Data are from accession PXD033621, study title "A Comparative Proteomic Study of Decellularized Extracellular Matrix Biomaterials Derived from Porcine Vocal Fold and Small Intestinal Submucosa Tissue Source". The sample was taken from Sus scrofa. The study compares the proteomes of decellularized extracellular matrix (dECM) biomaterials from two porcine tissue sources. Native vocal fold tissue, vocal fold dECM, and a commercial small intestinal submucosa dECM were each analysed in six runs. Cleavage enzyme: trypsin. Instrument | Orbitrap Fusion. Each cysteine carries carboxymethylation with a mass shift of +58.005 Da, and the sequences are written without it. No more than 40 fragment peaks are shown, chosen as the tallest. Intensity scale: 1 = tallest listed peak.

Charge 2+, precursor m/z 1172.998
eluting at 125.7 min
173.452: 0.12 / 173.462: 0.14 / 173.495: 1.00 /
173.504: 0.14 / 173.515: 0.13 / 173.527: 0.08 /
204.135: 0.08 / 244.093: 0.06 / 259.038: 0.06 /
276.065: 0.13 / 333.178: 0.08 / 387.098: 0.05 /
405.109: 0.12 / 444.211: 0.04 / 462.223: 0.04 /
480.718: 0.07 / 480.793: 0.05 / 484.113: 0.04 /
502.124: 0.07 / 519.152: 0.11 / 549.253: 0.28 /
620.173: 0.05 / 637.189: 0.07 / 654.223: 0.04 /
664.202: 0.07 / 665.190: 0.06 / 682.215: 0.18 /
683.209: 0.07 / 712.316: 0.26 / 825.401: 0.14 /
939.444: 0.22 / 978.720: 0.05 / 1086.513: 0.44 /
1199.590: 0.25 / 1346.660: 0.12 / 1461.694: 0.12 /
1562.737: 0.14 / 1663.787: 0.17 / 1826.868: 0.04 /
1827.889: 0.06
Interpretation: CNENYTTDFIFNLYSEEGK
How sure: 0.99
PTMs: only the fixed ones; Chemical formula: C103H145N23O38S; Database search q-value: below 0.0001; Residues whose order the peaks leave open: C1-N2, G18-K19
Peak labels: y9 1086.51; y5 549.25; y6 712.32; y10 1199.59; y8 939.44; b5 682.22; y14 1663.79; y13 1562.74; y7 825.40; b2 276.07; y12 1461.69; y11 1346.66; b3 405.11; b4 519.15; y3 333.18; y2 204.14; b4-NH3 502.12; b5-H2O 664.20; b5-NH3 665.19; int. NE 244.09; b2-NH3 259.04; b3-H2O 387.10; y4 462.22; y4-H2O 444.21; a5 654.22; y15 1826.87